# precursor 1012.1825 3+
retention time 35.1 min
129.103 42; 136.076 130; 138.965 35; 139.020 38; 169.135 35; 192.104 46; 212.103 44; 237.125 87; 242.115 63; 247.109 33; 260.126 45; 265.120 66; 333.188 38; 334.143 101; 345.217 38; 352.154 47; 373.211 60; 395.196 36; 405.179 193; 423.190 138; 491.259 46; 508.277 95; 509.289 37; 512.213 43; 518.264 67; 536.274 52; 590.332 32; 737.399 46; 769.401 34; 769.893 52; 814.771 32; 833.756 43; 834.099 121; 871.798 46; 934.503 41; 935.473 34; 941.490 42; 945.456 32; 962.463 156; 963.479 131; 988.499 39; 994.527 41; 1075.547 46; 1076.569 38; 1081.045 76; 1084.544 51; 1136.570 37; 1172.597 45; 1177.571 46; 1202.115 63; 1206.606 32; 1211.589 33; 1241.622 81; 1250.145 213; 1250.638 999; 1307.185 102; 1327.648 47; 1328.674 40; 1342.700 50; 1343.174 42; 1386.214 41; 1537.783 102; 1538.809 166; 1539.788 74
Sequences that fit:
1. YTSALPNQGDLSLHPIGTGPFMFKEWK (0.90)
Mods: none
Formula: C141H208N34O39S
Precursor error: +6.5 ppm
Bond coverage: 10 of 26
Taxon: Acididesulfobacillus acetoxydans
Stretches of unproven order: Y1-T2, P6-D10, L11-H14, P15-I16, G17-M22, K24-E25, W26-K27
Explained peaks:
129.103 42 y1-H2O+; 136.076 130 immonium Y; 138.965 35 none; 139.020 38 none; 169.135 35 none; 192.104 46 none; 212.103 44 none; 237.125 87 a2+; 242.115 63 int. TSA-H2O; 247.109 33 b2-H2O+; 260.126 45 int. TSA; 265.120 66 b2+; 333.188 38 y2+; 334.143 101 b3-H2O+; 345.217 38 none; 352.154 47 b3+; 373.211 60 int. TSAL; 395.196 36 a4+; 405.179 193 b4-H2O+; 423.190 138 b4+; 491.259 46 none; 508.277 95 a5+; 509.289 37 none; 512.213 43 int. PNQGD; 518.264 67 b5-H2O+; 536.274 52 b5+; 590.332 32 y4+; 737.399 46 y5+; 769.401 34 y13++; 769.893 52 none; 814.771 32 none; 833.756 43 none; 834.099 121 none; 871.798 46 none; 934.503 41 none; 935.473 34 none; 941.490 42 none; 945.456 32 none; 962.463 156 none; 963.479 131 none; 988.499 39 none; 994.527 41 y17++; 1075.547 46 b21-NH3++; 1076.569 38 none; 1081.045 76 none; 1084.544 51 none; 1136.570 37 none; 1172.597 45 none; 1177.571 46 none; 1202.115 63 none; 1206.606 32 none; 1211.589 33 none; 1241.622 81 y22-NH3++; 1250.145 213 y22++; 1250.638 999 none; 1307.185 102 none; 1327.648 47 y11+; 1328.674 40 none; 1342.700 50 none; 1343.174 42 b25-NH3++; 1386.214 41 none; 1537.783 102 y13+; 1538.809 166 none; 1539.788 74 none

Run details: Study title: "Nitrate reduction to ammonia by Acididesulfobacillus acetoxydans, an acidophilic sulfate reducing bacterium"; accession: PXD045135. Sampled organism(s): Acididesulfobacillus acetoxydans. Recorded for this sample: strain: DSM 29876; material: cells; medium: anoxic basal medium with glycerol and yeast extract; time: mid-exponential phase; treatment: sulfate as electron acceptor (20 mM sulfate). Enzyme: trypsin. The instrument in this experiment was Orbitrap Exploris 480; ions were fragmented by HCD.